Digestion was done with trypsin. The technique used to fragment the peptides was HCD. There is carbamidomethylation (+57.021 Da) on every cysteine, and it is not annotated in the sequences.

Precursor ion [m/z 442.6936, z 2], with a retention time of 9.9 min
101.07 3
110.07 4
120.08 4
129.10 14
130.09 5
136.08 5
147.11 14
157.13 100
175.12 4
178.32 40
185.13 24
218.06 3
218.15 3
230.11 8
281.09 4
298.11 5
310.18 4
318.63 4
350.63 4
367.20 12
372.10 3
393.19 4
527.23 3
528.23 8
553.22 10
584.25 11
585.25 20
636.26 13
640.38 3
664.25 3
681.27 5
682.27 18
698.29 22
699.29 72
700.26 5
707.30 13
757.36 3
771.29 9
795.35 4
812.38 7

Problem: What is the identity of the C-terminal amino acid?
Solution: R, that is, arginine.

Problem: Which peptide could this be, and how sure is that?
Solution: LAM(ox)CSMR (very high, 99%)

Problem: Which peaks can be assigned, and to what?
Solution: 157.13 -> a2; 175.12 -> y1; 185.13 -> b2; 318.63 -> y5-64^2; 350.63 -> y5^2; 393.19 -> y3; 553.22 -> y4; 636.26 -> y5-64; 700.26 -> y5; 707.30 -> y6-64; 771.29 -> y6
Probable co-eluting peptide: ALNGCGYK, charge 2, m/z 441.71; its peaks: 147.11 -> y1; 310.18 -> y2; 367.20 -> y3; 527.23 -> y4; 584.25 -> y5; 698.29 -> y6